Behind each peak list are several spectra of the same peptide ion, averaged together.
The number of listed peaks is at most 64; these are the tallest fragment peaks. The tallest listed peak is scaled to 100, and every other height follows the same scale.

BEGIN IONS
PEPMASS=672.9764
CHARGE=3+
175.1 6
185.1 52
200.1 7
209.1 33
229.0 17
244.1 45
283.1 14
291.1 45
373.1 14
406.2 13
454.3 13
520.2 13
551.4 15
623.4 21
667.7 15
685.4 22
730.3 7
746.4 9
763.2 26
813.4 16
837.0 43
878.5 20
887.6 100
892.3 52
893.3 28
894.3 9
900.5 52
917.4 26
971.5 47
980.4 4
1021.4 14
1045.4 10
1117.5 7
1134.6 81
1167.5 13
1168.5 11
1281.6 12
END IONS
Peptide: DKTYDLNFKEENNDGSK, probability 99%
Chemical formula: C85H129N23O34
Calculated mass: 2015.9072 Da
Bond coverage: 8 of 16
Residues whose order the peaks leave open: D1-K2, Y4-L6, F8-E10, E11-N12, G15-K17
Explained peaks: 244.1 (b2+), 291.1 (y3+), 406.2 (y4+), 520.2 (y5+), 746.4 (y13-H2O++ or y7-NH3+), 763.2 (y7+), 837.0 (y14++), 878.5 (y15-H2O++), 887.6 (y15++), 892.3 (y8+ or b15++), 980.4 (b8-NH3+), 1167.5 (y10+), 1168.5 (y10+ M+1), 1281.6 (y11+)

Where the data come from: Species sampled: Zea mays. Dissociation method: HCD. Fragment masses are of low resolution, good to about 0.5 m/z.